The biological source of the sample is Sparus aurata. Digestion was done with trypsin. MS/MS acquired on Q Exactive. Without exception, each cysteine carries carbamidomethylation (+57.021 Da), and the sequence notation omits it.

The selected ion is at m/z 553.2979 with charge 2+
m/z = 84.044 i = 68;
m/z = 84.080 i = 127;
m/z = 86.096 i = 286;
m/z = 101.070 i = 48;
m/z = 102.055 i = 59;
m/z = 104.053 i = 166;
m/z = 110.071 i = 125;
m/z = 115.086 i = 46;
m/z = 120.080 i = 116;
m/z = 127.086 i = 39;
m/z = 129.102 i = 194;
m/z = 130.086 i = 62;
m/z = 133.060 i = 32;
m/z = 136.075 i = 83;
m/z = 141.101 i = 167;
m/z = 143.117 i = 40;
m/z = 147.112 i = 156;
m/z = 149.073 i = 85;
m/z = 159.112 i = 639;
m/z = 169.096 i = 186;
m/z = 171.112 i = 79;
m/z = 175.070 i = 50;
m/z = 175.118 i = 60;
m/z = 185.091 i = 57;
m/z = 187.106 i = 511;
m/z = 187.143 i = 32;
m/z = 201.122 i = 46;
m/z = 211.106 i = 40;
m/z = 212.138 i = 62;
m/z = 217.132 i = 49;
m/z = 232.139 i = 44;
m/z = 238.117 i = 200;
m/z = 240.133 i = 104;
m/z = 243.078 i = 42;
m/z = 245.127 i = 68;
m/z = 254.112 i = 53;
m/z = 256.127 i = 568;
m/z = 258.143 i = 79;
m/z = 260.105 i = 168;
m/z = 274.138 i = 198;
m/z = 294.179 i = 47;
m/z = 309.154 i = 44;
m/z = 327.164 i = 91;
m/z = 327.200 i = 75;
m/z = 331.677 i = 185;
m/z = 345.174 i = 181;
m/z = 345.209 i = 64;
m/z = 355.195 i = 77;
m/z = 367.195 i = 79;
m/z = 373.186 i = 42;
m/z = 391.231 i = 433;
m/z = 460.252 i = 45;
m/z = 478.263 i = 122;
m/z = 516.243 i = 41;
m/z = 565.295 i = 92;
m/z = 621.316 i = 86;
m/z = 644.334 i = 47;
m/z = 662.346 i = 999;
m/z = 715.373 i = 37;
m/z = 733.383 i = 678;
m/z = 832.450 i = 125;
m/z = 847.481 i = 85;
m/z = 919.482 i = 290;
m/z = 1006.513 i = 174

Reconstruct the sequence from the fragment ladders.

Precursor neutral mass is 1104.581 Da (m/z 553.2979, charge state 2+).

y series, C-terminal end first, starting from the mass of water plus a proton (19.018):
y1 147.112: +128.094 = K
y2 294.179: +147.067 = F
y3 391.231: +97.052 = P
y4 478.263: +87.032 = S
y5 565.295: +87.032 = S
y6 662.346: +97.051 = P
y7 733.383: +71.037 = A
y8 832.450: +99.067 = V
y9 919.482: +87.032 = S
y10 1006.513: +87.031 = S
The gap from the last y ion to the whole peptide (MH+) is 99.08, which corresponds to V

The b-ion series, read from the N-terminus, with a start of 1.007 (one proton):
b(n) 187.106: +186.099 = a gap that may be W, or S + V (this step gives no order)
b(n) 274.138: +87.032 = S

Assigned peptide VSSVAPSSPFK, theoretical mass 1104.582 Da.

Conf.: confident
Fragment matches:
84.080: immonium K-NH3
120.080: immonium F
129.102: y1-H2O
130.086: y1-NH3
143.117: VA-CO internal
147.112: y1
159.112: a2
169.096: b2-H2O
171.112: VA internal
175.070: SS internal
185.091: PS internal
187.106: b2
217.132: PF-CO internal
240.133: SVA-H2O internal
245.127: PF internal
256.127: b3-H2O
258.143: SVA internal
274.138: b3
294.179: y2
331.677: y6++
345.174: SSVA internal
355.195: b4-H2O
367.195: y7++
391.231: y3
460.252: y4-H2O
478.263: y4
516.243: PSSPF internal
565.295: y5
644.334: y6-H2O
662.346: y6
715.373: y7-H2O
733.383: y7
832.450: y8
919.482: y9
1006.513: y10